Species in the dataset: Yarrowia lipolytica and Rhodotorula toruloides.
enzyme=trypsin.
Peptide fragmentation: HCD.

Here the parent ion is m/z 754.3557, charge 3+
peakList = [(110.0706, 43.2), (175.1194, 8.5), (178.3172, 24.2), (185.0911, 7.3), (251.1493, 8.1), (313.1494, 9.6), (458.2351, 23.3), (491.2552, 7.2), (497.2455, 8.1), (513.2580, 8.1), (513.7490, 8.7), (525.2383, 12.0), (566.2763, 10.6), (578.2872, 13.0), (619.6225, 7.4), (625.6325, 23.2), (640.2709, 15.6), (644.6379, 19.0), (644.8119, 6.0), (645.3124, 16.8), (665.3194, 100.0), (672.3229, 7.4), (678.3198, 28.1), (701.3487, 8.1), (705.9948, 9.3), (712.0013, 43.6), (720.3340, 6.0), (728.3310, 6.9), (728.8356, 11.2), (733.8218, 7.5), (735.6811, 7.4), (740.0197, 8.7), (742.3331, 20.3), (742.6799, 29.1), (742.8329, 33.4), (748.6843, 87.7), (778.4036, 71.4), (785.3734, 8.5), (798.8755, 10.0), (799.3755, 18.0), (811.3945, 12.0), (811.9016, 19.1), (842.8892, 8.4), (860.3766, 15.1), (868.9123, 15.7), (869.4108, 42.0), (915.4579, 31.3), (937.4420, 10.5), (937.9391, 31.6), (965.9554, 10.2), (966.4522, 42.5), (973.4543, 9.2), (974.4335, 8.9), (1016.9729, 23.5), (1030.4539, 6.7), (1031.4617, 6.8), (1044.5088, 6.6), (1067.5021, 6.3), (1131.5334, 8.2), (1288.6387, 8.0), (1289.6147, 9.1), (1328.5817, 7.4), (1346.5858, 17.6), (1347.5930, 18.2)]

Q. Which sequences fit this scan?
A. GATTGHDGYLGTSQHLSSSQTR
Match confidence: confident, 99%

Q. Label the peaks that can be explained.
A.
Imm-H	110.0706
y1	175.1194
HL internal	251.1493
b4-H2O	313.1494
y8(2+)	458.2351
y4	491.2552
a6	497.2455
y9-H2O(2+)	513.2580
y9-NH3(2+)	513.7490
b6	525.2383
y5	578.2872
b7	640.2709
y12(2+)	644.8119
y6	665.3194
y13(2+)	701.3487
b15-NH3(2+)	733.8218
b15(2+)	742.3331
b15(2+) iso1	742.8329
precursor-NH3(3+)	748.6843
y7	778.4036
b16(2+)	798.8755
b16(2+) iso1	799.3755
y15(2+)	811.3945
y15(2+) iso1	811.9016
y16(2+)	868.9123
y8	915.4579
y17(2+)	937.4420
y18(2+)	965.9554
b10	973.4543
b11	1030.4539
b11 iso1	1031.4617
y12	1288.6387
b14-H2O	1328.5817
b14	1346.5858
b14 iso1	1347.5930

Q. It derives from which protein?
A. RHTO0S07e06678g1_1 (RHTO0S_07e06678g, A0A061AZS8, Rhodotorula toruloides), residues 259 to 280; the same sequence is also encoded elsewhere (other genes: 1).

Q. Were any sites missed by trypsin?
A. It has none.